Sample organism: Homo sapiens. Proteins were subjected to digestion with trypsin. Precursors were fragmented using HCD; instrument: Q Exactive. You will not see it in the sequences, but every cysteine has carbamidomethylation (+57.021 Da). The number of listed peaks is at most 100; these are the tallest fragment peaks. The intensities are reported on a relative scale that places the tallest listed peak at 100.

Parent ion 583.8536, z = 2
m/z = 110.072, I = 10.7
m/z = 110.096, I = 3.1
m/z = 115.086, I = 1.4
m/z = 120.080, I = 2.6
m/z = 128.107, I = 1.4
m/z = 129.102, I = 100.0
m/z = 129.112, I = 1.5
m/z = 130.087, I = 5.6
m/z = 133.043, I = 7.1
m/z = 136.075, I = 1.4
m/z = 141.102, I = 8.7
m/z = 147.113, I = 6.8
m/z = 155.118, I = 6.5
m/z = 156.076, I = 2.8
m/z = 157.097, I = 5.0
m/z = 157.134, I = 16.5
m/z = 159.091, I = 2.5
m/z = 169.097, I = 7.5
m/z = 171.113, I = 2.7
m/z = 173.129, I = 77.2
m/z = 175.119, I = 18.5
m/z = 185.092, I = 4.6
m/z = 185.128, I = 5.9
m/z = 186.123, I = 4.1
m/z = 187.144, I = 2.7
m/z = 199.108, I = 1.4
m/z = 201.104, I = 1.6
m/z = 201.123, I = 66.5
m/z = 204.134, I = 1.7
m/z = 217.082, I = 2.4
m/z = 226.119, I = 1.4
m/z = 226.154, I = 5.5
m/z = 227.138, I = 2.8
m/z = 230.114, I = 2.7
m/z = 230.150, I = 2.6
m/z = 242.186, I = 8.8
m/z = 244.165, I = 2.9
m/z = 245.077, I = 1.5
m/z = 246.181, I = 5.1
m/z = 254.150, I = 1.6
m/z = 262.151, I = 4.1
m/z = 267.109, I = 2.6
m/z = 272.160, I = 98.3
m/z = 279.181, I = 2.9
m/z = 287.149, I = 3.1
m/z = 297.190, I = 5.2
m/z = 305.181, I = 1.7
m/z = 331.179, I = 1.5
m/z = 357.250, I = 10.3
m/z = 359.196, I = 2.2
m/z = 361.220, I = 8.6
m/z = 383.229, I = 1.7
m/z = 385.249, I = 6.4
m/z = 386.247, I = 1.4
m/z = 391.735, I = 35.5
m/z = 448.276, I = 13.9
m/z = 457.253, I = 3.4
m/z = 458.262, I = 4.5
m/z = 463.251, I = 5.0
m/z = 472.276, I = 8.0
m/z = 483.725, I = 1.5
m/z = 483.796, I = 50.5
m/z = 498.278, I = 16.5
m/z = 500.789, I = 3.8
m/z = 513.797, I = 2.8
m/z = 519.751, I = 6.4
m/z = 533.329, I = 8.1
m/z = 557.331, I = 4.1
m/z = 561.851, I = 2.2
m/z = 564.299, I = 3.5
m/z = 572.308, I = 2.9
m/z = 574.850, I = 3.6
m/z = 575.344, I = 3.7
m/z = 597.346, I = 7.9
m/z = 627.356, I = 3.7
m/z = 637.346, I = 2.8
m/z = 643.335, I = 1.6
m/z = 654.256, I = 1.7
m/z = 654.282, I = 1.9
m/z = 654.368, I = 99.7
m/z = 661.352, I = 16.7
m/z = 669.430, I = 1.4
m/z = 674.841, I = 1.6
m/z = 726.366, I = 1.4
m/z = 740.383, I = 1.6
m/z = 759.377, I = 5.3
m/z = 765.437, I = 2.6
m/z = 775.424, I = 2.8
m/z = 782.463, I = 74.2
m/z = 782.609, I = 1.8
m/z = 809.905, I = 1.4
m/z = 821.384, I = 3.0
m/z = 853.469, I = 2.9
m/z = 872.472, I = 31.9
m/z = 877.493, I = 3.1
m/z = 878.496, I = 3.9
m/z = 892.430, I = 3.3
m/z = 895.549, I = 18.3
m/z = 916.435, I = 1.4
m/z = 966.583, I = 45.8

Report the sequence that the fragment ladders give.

The precursor ion (m/z 583.8536, charge 2+) has a neutral mass of 1165.693 Da.

y-ion series, C-terminus onward, starting at 19.018 (water plus a proton):
y1 175.119: +156.101 = R
y3 361.220: +186.101 = maybe S + V; order not shown
y4 498.278: +137.058 = H
y5 597.346: +99.068 = V
y6 654.368: +57.022 = G
y7 782.463: +128.095 = K
y8 895.549: +113.086 = L/I
y9 966.583: +71.034 = A
Going from the last y ion to the whole peptide (MH+): 200.12 = maybe L/I + S, or T + V; order not shown

Stepping through the b ions from the N-terminus, beginning from a proton (1.007):
b2 201.123: +200.116 = maybe L/I + S, or T + V; order not shown
b3 272.160: +71.037 = A
b4 385.249: +113.089 = L/I
b? 669.430: +284.181 = maybe K + R; order not shown

Partial sequence: <200.116>ALKGVH<186.101>R. Each L may be isoleucine.

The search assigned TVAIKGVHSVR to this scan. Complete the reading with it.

- TV: calculated 200.116, observed 200.116
- SV: calculated 186.100, observed 186.101
The peptide's calculated mass is 1165.693 Da.

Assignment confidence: 99%
Labelled peaks:
110.07 H immonium
129.10 internal-GV-CO
129.11 R immonium
157.10 internal-GV
157.13 internal-AI-CO
171.11 internal-VA
173.13 a2
175.12 y1
185.13 internal-AI
186.12 internal-KG
201.12 b2
242.19 internal-IK
244.17 a3
254.15 b3-H2O
272.16 b3
357.25 a4
361.22 y3
385.25 b4
391.74 y7²⁺
448.28 y8²⁺
483.80 y9²⁺
498.28 y4
533.33 y10²⁺
574.85 prec-H2O²⁺
575.34 prec-NH3²⁺
597.35 y5
637.35 y6-NH3
654.37 y6
669.43 b7
765.44 y7-NH3
782.46 y7
895.55 y8
966.58 y9